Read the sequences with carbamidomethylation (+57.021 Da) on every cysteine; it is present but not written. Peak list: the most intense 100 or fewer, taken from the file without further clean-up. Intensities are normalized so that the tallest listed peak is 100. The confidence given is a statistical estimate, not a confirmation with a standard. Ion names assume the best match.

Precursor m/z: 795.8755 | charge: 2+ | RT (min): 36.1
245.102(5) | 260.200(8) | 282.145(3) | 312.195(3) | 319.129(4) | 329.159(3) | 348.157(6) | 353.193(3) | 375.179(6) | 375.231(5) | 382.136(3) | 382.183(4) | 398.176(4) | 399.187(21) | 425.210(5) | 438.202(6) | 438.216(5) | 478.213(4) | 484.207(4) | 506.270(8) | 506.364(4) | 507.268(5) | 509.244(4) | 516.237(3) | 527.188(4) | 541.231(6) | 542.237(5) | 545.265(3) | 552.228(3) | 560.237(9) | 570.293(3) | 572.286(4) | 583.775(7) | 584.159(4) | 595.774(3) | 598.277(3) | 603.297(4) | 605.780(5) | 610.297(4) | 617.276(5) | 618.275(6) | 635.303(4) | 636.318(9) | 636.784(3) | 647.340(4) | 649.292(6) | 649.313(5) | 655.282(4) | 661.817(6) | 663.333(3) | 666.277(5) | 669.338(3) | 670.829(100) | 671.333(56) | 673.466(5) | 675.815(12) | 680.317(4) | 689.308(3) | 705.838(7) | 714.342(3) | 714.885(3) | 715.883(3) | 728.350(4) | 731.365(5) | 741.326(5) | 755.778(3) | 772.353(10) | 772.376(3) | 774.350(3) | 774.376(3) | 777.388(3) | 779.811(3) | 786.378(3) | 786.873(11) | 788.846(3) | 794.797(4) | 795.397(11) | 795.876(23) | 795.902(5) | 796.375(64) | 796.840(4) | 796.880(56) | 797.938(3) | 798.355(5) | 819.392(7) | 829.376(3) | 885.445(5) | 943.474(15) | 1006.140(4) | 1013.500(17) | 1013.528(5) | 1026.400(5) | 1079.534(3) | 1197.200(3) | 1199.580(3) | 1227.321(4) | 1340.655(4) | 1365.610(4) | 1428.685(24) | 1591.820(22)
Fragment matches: no ion series assigned
Top hit: unidentified

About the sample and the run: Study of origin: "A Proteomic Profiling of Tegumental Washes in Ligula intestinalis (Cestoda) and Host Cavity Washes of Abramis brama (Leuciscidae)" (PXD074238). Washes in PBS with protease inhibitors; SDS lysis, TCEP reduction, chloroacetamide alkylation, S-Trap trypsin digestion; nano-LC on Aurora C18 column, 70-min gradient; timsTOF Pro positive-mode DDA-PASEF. Sample conditions: extract: PBS wash with protease inhibitors. Proteins were proteolysed with trypsin. Instrument used: timsTOF Pro.